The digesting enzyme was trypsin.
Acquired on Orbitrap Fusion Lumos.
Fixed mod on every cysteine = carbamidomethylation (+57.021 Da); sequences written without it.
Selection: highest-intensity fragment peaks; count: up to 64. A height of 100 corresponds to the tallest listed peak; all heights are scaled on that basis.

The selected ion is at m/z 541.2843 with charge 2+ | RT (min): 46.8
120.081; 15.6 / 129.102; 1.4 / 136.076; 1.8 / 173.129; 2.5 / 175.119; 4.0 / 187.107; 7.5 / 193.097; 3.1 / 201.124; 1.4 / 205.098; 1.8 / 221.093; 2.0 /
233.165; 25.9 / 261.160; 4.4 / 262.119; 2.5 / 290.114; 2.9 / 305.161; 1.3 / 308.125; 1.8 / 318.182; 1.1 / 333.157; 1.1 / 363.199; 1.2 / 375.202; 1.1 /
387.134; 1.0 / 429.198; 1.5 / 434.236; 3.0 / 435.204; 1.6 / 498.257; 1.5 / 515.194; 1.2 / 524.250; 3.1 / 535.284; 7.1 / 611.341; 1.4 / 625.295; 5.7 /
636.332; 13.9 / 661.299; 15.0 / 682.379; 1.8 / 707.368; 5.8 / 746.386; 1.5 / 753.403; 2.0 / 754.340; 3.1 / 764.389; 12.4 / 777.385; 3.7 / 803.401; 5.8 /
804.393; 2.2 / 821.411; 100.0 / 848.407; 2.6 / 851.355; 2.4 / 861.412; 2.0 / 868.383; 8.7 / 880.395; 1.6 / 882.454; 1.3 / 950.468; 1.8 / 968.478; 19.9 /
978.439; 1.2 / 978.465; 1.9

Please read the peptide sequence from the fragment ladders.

Precursor m/z 541.2843, charge 2+, neutral mass 1080.554 Da.

y ions, from the C-terminus, starting at water plus a proton (19.018):
y1 175.119: +156.101 = R
y3 363.199: +188.080 = possibly G + M, or S + T (order not shown)
y4 434.236: +71.037 = A
y5 535.284: +101.048 = T
y6 636.332: +101.048 = T
y7 707.368: +71.036 = A
y8 764.389: +57.021 = G
y9 821.411: +57.022 = G
y10 968.478: +147.067 = F
Remaining mass between the last y ion and MH+: 113.08 = L/I

b ions, from the N-terminus, starting at a proton (1.007):
b2 261.160: +260.153 = possibly F + L/I (order not shown)
b3 318.182: +57.022 = G
b4 375.202: +57.020 = G

What the steps support is LFGGATTA[188.080]R; they leave the rest open. L stands for leucine or isoleucine, which have the same mass.

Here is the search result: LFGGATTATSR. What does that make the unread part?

The gap of 188.080 is TS, calculated 188.080.
Calculated mass 1080.556 Da; observed 1080.554 Da.

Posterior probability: 99%
Assignments:
175.119  y1 +R
363.199  y3 +TS
434.236  y4 +A
535.284  y5 +T
636.332  y6 +T
707.368  y7 +A
764.389  y8 +G
821.411  y9 +G
968.478  y10 +F
261.160  b2 +LF
318.182  b3 +G
375.202  b4 +G
746.386  y8-H2O
803.401  y9-H2O
804.393  y9-NH3
950.468  y10-H2O
233.165  a2
205.098  int. FG
262.119  int. FGG
333.157  int. FGGA
120.081  immonium F
Another precursor seems to contribute: EAEAAIWHR, charge 2, m/z 541.77; its peaks: y3 498.257, y4 611.341, y5 682.379, y7 882.454